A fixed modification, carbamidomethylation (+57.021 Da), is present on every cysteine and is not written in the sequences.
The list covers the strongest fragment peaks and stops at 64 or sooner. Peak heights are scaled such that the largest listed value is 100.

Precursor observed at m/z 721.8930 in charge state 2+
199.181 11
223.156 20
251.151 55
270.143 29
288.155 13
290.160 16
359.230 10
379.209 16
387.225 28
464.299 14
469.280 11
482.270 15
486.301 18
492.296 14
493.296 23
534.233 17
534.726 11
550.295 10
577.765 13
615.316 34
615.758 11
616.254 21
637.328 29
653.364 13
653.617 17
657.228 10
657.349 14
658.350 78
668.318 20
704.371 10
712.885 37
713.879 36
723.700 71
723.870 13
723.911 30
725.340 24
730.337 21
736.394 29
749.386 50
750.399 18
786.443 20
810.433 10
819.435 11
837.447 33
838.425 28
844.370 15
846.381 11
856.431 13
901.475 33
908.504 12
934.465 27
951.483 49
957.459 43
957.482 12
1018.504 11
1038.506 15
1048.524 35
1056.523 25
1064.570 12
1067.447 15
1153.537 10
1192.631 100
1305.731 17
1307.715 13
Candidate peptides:
1. HLGAINTVTFVDR (99%)
Molecular formula: C64H103N19O19
Calculated mass: 1441.7678 Da
Error: +2.6 ppm
Intensity explained: 33%
Bonds covered: 7 of 12
Precursor neutral mass: 1441.771 Da
Residues the ladder does not order: G3-A4, T9-R13
Fragment assignments: [(637.328, "y5"), (736.394, "y6"), (837.447, "y7"), (951.483, "y8"), (1064.570, "y9"), (1192.631, "y11"), (1305.731, "y12"), (653.364, "y12(2+)"), (251.151, "b2"), (379.209, "b4"), (492.296, "b5"), (819.435, "y7-H2O"), (934.465, "y8-NH3"), (290.160, "b3-H2O"), (223.156, "a2"), (464.299, "a5"), (712.885, "precursor-H2O(2+)")]

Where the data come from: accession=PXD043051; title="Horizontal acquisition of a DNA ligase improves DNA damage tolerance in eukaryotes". Organism: Adineta vaga. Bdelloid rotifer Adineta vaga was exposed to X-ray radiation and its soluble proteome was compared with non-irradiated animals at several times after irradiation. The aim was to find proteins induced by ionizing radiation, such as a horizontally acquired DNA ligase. Conditions of this sample: material: whole animal soluble protein extract. Cleavage enzyme: trypsin. Data were collected on timsTOF Pro.